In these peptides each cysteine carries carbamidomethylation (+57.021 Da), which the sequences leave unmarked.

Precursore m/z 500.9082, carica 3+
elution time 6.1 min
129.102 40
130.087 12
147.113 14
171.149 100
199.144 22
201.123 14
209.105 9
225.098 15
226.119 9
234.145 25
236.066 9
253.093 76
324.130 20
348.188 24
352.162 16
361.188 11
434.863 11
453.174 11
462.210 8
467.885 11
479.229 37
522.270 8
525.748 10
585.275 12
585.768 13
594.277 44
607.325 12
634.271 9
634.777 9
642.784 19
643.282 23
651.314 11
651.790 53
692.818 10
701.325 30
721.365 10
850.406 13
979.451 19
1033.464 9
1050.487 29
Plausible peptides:
1) VVDHAEENKMNSK | 0.99
Theoretical neutral mass: 1499.7038 Da; Precursor error: -0.7 ppm; Bonds covered: 12 of 12; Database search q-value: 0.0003; Species: Mus musculus; Residues whose order the peaks leave open: none
Fragment assignments:
y1 147.113
y2 234.145
y3 348.188
y4 479.229
y5 607.325
y6 721.365
y6^2+ 361.188
y7 850.406
y8 979.451
y9 1050.487
y9^2+ 525.748
y10^2+ 594.277
y11^2+ 651.790
y11^3+ 434.863
y12^2+ 701.325
y12^3+ 467.885
b2 199.144
b4^2+ 226.119
b5 522.270
b6 651.314
y1-H2O 129.102
y1-NH3 130.087
y9-NH3 1033.464
y10-H2O^2+ 585.275
y10-NH3^2+ 585.768
y11-H2O^2+ 642.784
y11-NH3^2+ 643.282
y12-NH3^2+ 692.818
a2 171.149
internal HA 209.105
internal DH-CO 225.098
internal DH 253.093
internal DHA 324.130
internal VDH 352.162
internal DHAE 453.174

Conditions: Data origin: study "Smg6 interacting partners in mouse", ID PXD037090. The biological material was derived from Mus musculus. Experimental condition: material: testis lysate; treatment: immunoprecipitation with anti-SMG7. The peptides come from proteins digested with trypsin. Run on LTQ Orbitrap Elite, fragmented with HCD.